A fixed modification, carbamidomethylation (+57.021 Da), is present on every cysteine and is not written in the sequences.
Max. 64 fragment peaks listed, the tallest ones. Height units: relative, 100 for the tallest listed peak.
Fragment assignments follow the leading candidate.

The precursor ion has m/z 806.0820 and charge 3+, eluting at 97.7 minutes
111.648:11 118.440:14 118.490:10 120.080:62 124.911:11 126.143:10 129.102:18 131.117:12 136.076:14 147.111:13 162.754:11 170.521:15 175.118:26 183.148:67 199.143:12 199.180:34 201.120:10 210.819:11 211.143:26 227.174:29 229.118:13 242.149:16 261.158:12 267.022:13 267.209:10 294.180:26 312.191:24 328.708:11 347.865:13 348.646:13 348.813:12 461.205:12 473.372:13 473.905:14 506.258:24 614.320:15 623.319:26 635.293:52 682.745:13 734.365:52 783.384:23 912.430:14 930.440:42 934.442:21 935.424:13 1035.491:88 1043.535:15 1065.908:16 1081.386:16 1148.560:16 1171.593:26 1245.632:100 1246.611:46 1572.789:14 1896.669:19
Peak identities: 175.118 = y1+, 506.258 = y4+, 635.293 = y5+, 734.365 = y6+, 934.442 = y8+, 1035.491 = y9+, 1245.632 = y11+, 623.319 = y11++, 227.174 = b2+, 783.384 = b7+, 1043.535 = b9+, 1171.593 = b10+, 199.180 = a2+, 183.148 = internal PL-CO, 201.120 = internal VE-CO, 211.143 = internal PL, 229.118 = internal VE, 242.149 = internal IQ, 261.158 = internal FI, 294.180 = internal PLT-H2O, 312.191 = internal PLT, 120.080 = immonium F
Leading candidate: ILENPSEFIQPLTEAVEETTR, 99%
Modified residues: none
Precursor error: +3.0 ppm
Intensity explained: 61%
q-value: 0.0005
From protein: DNA replication licensing factor MCM3 (AXG93_773s1150, A0A176WCN3)
Residues whose order the peaks leave open: E3-E7, F8-I9, P11-L12, E14-A15, E18-T20

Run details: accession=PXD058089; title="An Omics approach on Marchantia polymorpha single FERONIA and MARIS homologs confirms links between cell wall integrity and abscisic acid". The specimen is from Marchantia polymorpha. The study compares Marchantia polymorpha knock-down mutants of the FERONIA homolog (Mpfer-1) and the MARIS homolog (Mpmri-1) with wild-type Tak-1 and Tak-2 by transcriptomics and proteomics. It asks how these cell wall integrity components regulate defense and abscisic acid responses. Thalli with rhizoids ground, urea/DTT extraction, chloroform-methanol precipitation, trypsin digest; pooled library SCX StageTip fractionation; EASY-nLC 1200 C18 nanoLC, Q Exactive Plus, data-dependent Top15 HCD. Experimental condition: run type: fraction series; material: thallus with rhizoids; pooled conditions: Tak-1, Tak-2, Mpfer-1, Mpmri-1; extract: strong cation exchange fractionation; fraction: SCX fraction 6. The protein sample was treated with trypsin for digestion. Run on Q Exactive Plus, fragmented with HCD.